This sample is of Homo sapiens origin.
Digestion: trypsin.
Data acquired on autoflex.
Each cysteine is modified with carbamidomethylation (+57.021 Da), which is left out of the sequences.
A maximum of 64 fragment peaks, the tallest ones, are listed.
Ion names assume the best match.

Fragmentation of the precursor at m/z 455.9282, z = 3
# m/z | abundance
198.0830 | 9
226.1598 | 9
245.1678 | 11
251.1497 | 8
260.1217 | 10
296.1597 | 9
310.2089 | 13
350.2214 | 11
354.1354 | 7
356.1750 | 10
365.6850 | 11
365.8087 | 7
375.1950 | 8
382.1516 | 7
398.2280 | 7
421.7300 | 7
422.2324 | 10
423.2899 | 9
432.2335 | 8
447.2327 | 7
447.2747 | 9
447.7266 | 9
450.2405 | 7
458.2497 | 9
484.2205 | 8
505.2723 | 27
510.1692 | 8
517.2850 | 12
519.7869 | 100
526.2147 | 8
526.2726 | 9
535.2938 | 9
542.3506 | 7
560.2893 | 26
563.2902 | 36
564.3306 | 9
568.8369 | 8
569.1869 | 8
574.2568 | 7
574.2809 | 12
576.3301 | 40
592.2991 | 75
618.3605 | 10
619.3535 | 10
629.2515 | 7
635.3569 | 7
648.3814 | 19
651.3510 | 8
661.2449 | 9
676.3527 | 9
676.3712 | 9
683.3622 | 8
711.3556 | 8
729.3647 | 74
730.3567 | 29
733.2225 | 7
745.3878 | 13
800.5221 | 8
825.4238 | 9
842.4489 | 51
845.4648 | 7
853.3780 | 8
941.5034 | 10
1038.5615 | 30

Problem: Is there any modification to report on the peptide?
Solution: None.

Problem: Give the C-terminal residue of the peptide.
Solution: Arginine (R)

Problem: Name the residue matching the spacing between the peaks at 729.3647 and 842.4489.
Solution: A difference of 113.0842 is observed; it matches leucine or isoleucine (L/I), residue mass 113.0841.

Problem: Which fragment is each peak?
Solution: 251.1497 LH internal; 260.1217 SAT internal; 310.2089 b3-H2O; 356.1750 y7-H2O++; 421.7300 y8++; 505.2723 y5; 519.7869 y10++; 576.3301 y11++; 592.2991 y6; 711.3556 y7-H2O; 729.3647 y7; 825.4238 y8-NH3; 842.4489 y8; 941.5034 y9; 1038.5615 y10

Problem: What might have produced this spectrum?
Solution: ITLPVLHSATASR
Reliability: 0.99
Lower-ranked matches: none

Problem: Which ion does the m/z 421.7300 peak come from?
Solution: m/z 421.7300 represents y8++, namely the last 8 residues (LHSATASR), charge 2+.

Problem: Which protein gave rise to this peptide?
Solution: Galactoside alpha-(1,2)-fucosyltransferase 2 (FUT2, Q10981), residues 109 to 121.